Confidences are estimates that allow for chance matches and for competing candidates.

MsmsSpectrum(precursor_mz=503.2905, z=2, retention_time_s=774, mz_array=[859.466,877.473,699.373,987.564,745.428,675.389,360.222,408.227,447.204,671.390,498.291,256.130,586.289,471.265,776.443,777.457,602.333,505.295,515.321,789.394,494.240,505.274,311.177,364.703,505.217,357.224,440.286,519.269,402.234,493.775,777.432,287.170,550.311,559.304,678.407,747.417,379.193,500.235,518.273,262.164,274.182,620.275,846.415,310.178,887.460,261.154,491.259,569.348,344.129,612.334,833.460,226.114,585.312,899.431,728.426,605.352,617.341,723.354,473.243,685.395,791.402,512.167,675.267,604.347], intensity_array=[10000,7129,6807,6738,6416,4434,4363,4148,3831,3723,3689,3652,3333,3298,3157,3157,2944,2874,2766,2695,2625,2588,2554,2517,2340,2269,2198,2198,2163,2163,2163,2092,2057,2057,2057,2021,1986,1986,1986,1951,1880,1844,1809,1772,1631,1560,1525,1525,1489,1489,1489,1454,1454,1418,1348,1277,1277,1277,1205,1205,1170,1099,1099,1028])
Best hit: KTTALMVNK
Est. probability: 0.99
Modifications: none; Formula: C43H80N12O13S; Theoretical neutral mass: 1004.5689 Da; Matched intensity: 30%; Backbone bonds with an ion: 8 of 8; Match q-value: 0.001; Precursor neutral mass: 1004.566 Da; Cleavage: one end was not made by the enzyme
Assigned peaks:
| m/z | ion |
|---|---|
| 261.154 | y2 |
| 360.222 | y3 |
| 491.259 | y4 |
| 604.347 | y5 |
| 675.389 | y6 |
| 776.443 | y7 |
| 877.473 | y8 |
| 402.234 | b4 |
| 515.321 | b5 |
| 745.428 | b7 |
| 859.466 | b8 |
| 498.291 | b5-NH3 |
| 364.703 | b7-NH3²⁺ |

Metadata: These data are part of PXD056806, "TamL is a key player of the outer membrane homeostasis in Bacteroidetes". Sample source (organism): Flavobacterium johnsoniae. Sample details: medium: CYE medium. Digestion: trypsin. The measurements were made on timsTOF Pro.